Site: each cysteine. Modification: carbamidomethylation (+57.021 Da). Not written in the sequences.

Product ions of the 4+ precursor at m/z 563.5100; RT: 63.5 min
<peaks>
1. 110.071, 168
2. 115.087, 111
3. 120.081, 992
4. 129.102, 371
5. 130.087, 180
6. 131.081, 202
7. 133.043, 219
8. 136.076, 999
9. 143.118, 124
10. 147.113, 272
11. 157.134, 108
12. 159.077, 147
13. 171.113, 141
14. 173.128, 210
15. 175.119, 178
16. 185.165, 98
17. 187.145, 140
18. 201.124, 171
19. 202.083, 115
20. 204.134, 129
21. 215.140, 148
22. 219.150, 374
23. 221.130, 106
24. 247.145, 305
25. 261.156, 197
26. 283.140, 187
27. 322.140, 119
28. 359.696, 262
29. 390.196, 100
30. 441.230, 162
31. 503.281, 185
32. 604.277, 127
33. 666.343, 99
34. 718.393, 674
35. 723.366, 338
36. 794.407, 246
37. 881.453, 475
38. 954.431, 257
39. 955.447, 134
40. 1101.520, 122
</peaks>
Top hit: SAYPGQITSNMFCAGYLEGGK - secure, 99%
Calculated monoisotopic mass: 2250.0085 Da
Share of listed intensity explained: 61%
From protein: Serine protease 1 (PRSS1, P00760)
Protein positions: 173-193
What each peak is:
y1: 147.113
y2: 204.134
y3: 261.156
y3^2: 131.081
y4: 390.196
y5: 503.281
y6: 666.343
y7: 723.366
y8: 794.407
y9: 954.431
y10: 1101.520
b2: 159.077
b3: 322.140
b6: 604.277
y1-H2O: 129.102
y1-NH3: 130.087
int(IT-CO): 187.145
int(SN): 202.083
int(IT): 215.140
int(PGQ): 283.140
immonium F: 120.081
immonium C(cam): 133.043
immonium Y: 136.076

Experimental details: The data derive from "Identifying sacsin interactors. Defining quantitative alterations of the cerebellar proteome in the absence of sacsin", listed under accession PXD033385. Species in the dataset: Homo sapiens and Mus musculus. Sample conditions: strain: C57BL/6; material: cerebellum; genotype: wild type; extract: whole tissue lysate (8 M urea); method: Orbitrap Exploris 480. Protease: trypsin. Fragmentation | HCD.